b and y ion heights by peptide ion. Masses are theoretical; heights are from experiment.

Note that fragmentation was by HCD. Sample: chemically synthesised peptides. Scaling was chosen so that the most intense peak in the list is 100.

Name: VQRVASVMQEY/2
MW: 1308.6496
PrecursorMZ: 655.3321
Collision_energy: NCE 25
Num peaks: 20
182.081 92 y1
228.134 6 b2
311.124 20 y2
370.724 9 b7 2+
384.235 10 b3
436.245 12 b8 2+
439.182 20 y3
483.304 9 b4
500.274 37 b9 2+
554.341 30 b5
564.795 42 b10 2+
570.223 16 y4
641.373 20 b6
669.291 2 y5
740.441 100 b7
756.323 2 y6
871.482 92 b8
999.540 74 b9
1082.530 5 y9
1128.583 16 b10

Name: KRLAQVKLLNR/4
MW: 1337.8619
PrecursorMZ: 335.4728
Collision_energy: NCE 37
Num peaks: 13
175.119 61 y1
235.166 7 b4 2+
285.203 3 b2
289.162 57 y2
322.216 4 y5 2+
398.287 1 b3
402.246 100 y3
469.325 16 b4
515.330 74 y4
597.383 17 b5
643.425 25 y5
696.452 9 b6
742.493 6 y6

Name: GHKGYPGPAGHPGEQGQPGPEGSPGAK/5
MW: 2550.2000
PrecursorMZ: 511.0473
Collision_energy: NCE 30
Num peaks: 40
147.113 4 y1
195.088 19 b2
218.150 2 y2
275.171 3 y3
320.664 10 b6 2+
323.183 7 b3
349.174 23 b7 2+
371.690 82 y8 2+
372.224 34 y4
380.204 4 b4
397.701 8 b8 2+
400.201 4 y9 2+
405.200 2 b13 3+
433.219 9 b9 2+
448.214 15 b14 3+
448.727 63 y10 2+
459.256 8 y5
490.901 29 b15 3+
509.908 65 b16 3+
516.278 73 y6
530.260 17 b11 2+
543.267 37 b5
543.925 2 y17 3+
552.594 24 b17 3+
607.297 3 b13 2+
640.320 2 b6
645.320 35 y7
671.818 22 b14 2+
697.342 23 b7
735.847 24 b15 2+
742.373 100 y8
746.855 4 y16 2+
764.358 45 b16 2+
799.394 30 y9
828.387 24 b17 2+
865.432 3 b9
896.447 19 y10
905.424 3 b19 2+
922.453 1 b10
1059.512 5 b11

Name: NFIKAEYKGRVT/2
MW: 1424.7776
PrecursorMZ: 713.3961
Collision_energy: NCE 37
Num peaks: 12
120.066 6 y1
262.119 76 b2
375.203 27 b3
432.257 11 y4
526.298 29 y9 2+
560.352 15 y5
582.840 9 y10 2+
723.415 38 y6
852.457 39 y7
923.495 100 y8
1051.589 79 y9
1164.674 27 y10

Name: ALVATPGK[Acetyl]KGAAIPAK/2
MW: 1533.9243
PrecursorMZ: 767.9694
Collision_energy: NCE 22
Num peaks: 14
147.113 7 y1
284.197 5 b3
315.203 100 y3
355.234 10 b4
456.282 32 b5
540.332 34 y11 2+
554.330 7 b12 2+
590.856 22 y12 2+
626.375 10 y13 2+
675.909 16 y14 2+
1079.657 95 y11
1107.652 10 b12
1180.705 9 y12
1220.736 99 b13